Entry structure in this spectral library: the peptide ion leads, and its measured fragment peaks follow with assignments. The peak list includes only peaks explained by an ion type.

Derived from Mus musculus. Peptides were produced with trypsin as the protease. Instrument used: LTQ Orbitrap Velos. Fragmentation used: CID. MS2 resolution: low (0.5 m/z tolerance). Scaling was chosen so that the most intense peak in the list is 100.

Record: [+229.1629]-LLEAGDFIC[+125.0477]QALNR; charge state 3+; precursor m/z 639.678
272.11 3.6 y2-NH3, 289.12 15.1 y2, 402.23 16.6 y3, 403.29 3.7 y3 isotope
415.39 18.3 y6++, 472.05 10.9 y7++, 473.28 22.4 y4, 474.36 6.1 y4 isotope
488.51 26.4 b7++, 544.76 18.1 b8++, 545.40 33.2 y8++, 585.35 6.8 b3
601.38 12.5 y5, 656.36 3.9 b4, 659.19 15.3 b9++, 758.69 100.0 b11++
811.36 4.8 y6-H2O, 812.35 11.1 y6-NH3, 813.33 5.2 y6-NH3 isotope, 814.85 10.5 b12++
828.44 20.9 b6, 829.38 57.5 y6, 830.35 28.9 y6 isotope, 942.42 8.0 y7
943.46 4.6 y7 isotope, 975.50 31.0 b7, 1088.56 16.1 b8, 1089.53 18.4 y8
1090.54 3.7 y8 isotope
ID confidence: confident, 99%

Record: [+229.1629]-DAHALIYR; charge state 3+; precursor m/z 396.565
157.06 2.7 y1-H2O, 175.19 2.5 y1, 277.15 100.0 b3++, 312.73 61.2 b4++
338.19 12.6 y2, 345.24 44.4 b1, 369.27 21.6 b5++, 386.79 4.7 y6++
416.25 25.1 b2, 417.17 2.3 b2 isotope, 422.33 59.7 y7++, 425.71 5.3 b6++
451.25 43.0 y3, 452.17 5.4 y3 isotope, 553.30 15.0 b3, 554.32 1.8 b3 isotope
564.35 51.8 y4, 565.27 7.7 y4 isotope, 624.29 4.0 b4, 635.37 52.4 y5
636.34 8.3 y5 isotope
ID confidence: confident, 99%

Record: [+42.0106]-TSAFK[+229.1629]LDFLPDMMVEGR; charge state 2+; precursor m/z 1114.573
722.35 72.2 y6, 723.45 33.8 y6 isotope, 806.41 28.2 b5, 919.52 16.0 b6
934.41 45.1 y8, 935.50 29.3 y8 isotope, 964.20 13.2 y14++, 1034.48 100.0 b7
1105.92 40.1 parent-H2O++, 1181.63 11.7 b8, 1194.48 62.8 y10, 1195.53 53.9 y10 isotope
1294.68 46.5 b9, 1422.63 22.2 y12, 1506.78 27.7 b11, 1768.77 13.4 b13
ID confidence: confident, 99%